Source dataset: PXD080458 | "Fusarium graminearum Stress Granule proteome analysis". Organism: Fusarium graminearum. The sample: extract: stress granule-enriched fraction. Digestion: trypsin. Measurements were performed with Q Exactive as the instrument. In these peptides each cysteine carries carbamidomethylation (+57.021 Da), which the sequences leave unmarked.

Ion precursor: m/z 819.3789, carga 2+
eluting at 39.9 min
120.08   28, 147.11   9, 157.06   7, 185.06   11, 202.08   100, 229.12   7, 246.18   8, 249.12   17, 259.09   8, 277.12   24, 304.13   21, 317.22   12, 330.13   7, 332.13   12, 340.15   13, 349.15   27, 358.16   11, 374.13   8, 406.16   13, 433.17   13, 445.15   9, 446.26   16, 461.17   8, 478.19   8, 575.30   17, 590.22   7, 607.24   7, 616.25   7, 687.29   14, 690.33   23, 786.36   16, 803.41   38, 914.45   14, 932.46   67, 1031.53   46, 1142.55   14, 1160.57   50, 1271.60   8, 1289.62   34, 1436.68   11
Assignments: F immonium = 120.08 | y1 = 147.11 | b2-NH3 = 185.06 | b2 = 202.08 | int. EV = 229.12 | y2 = 246.18 | int. FE-CO = 249.12 | int. EE = 259.09 | int. FE = 277.12 | y3 = 317.22 | int. EEA = 330.13 | b3-NH3 = 332.13 | int. EEV-H2O = 340.15 | b3 = 349.15 | int. EEV = 358.16 | int. FEE = 406.16 | int. DEEA = 445.15 | y4 = 446.26 | b4-NH3 = 461.17 | b4 = 478.19 | y5 = 575.30 | b5 = 607.24 | y6 = 690.33 | y7 = 803.41 | y8-H2O = 914.45 | y8 = 932.46 | y9 = 1031.53 | y10-H2O = 1142.55 | y10 = 1160.57 | y11-H2O = 1271.60 | y12 = 1436.68
Suggested sequence: SNFEEVELDEEAVK
How sure: secure, 99%
Chemical formula: C70H108N16O29; Theoretical neutral mass: 1636.7468 Da; Precursor error: -2.2 ppm; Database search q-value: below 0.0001; Protein match: NADP-dependent oxidoreductase domain-containing protein (FUG_LOCUS416613, A0A4U9FBU3); Residues whose order the peaks leave open: S1-N2